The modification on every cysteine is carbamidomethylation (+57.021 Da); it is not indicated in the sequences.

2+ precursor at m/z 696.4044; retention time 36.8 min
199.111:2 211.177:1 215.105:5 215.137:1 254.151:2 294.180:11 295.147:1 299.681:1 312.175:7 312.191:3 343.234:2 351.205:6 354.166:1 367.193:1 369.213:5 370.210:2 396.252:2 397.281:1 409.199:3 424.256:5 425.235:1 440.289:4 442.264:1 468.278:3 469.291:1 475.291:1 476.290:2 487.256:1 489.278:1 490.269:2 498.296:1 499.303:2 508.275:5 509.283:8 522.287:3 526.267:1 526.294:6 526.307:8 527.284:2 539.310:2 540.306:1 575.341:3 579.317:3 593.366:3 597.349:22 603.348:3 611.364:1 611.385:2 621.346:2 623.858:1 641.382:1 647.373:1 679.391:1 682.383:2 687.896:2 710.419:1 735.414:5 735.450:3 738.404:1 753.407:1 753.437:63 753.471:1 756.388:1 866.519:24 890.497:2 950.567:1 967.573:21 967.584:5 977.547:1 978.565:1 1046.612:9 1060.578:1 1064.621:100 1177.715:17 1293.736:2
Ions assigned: b2 = 215.105, int. TI = 215.137, int. LPT-H2O = 294.180, y2-NH3 = 295.147, y2 = 312.175, int. LPT = 312.191, int. PTIG = 369.213, b4 = 425.235, y9-H2O²⁺ = 475.291, a5 = 498.296, b5-H2O = 508.275, y4-NH3 = 509.283, b5 = 526.294, y4 = 526.307, y5 = 597.349, y6-NH3 = 679.391, precursor-NH3²⁺ = 687.896, y7-H2O = 735.414, y7 = 753.437, y8 = 866.519, y9 = 967.573, y10-H2O = 1046.612, y10 = 1064.621, y11 = 1177.715
Proposed peptides:
1. VDLPTIGVATIHR (99%)
Mods: none
Theoretical neutral mass: 1390.7932 Da
Error: +0.7 ppm
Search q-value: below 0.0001
Protein's organism: Caulobacter vibrioides
Neutral mass: 1390.794 Da

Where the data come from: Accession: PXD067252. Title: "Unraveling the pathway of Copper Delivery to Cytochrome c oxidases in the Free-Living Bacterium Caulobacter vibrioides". The material is from Caulobacter vibrioides NA1000. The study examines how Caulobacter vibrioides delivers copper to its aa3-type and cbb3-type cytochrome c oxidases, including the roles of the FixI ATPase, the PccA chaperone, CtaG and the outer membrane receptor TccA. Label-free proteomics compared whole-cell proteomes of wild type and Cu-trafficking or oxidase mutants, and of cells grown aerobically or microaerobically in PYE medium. Conditions of this sample: strain: NA1000; material: whole cells. enzyme=trypsin. Mass spectrometer used: timsTOF Pro.